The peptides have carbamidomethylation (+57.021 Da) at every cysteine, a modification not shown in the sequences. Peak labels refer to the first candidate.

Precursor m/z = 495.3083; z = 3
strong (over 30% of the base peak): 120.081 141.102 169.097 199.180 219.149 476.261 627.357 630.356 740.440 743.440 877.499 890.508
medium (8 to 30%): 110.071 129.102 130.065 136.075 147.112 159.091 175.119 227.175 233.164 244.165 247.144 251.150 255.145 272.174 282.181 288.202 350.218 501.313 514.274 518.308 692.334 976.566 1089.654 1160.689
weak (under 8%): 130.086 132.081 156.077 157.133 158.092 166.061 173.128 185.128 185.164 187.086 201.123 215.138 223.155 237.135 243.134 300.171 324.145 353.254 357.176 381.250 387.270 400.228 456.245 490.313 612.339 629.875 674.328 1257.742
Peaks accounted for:
110.071,imm H
158.092,y1-17
175.119,y1
199.180,a2
227.175,b2
255.145,y2-17
272.174,y2
282.181,int LPA
350.218,int IVH
381.250,int PAIV
400.228,y3
514.274,y4
518.308,int PAIVH
627.357,y5
740.440,y6
877.499,y7
976.566,y8
1089.654,y9
1160.689,y10
1257.742,y11
Assignment: ILPAIVHIINQPR
Estimated confidence: 0.99
Competing matches: -
Calculated mass: 1482.9035 Da
Cleavage: one end was not made by the enzyme
Order not shown by the fragments: none

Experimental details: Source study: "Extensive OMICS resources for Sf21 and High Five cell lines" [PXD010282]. The study covers Spodoptera frugiperda and Trichoplusia ni. Recorded for this sample: strain: Sf21; material: cells; extract: tryptic peptides, high pH reversed-phase prefractionated; method: MaxQuant Andromeda peak list, HCD FTMS. Protease for the digest: trypsin. Note that fragments of known charge are reported as if singly charged.